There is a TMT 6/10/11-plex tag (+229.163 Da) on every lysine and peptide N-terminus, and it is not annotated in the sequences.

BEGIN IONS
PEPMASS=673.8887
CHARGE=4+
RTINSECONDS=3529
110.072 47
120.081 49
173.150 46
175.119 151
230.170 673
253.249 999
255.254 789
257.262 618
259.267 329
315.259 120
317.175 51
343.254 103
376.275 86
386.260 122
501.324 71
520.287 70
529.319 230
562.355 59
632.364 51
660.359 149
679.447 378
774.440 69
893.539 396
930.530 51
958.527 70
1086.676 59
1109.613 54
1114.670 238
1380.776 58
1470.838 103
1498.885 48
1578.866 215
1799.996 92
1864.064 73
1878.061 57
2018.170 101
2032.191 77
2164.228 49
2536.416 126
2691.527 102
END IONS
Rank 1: IGEMPKPTASITDVDFKR (very strong)
Chemical formula: C112[13C]12H205N26[15N]3O34S | Explained intensity: 45% | Protein match: Water stress and hypersensitive response domain-containing protein (KIW84_033486, A0A9D4XVY5) | Position in protein: 146-163 | Protein's organism: Pisum sativum | Precursor neutral mass: 2691.526 Da | Order not fixed by the main ion series: G2-E3, P5-K6, P7-T8, A9-S10, T12-D13, V14-D15, F16-K17
Ions assigned: 230.170 (intact tag), 893.539 (y5), 679.447 (y3), 1114.670 (b6), 529.319 (b3), 1578.866 (y12), 175.119 (y1), 660.359 (b4), 315.259 (a1), 1470.838 (b10), 343.254 (b1), 1799.996 (b13), 501.324 (a3), 1086.676 (a6), 1380.776 (y10), 1109.613 (y7), 632.364 (a4), 2164.228 (y15), 120.081 (immonium F)

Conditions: Material from Lathyrus oleraceus subsp. oleraceus was analysed. Sample details: material: seed protein isolate. Digestion: trypsin. Source instrument: Q Exactive.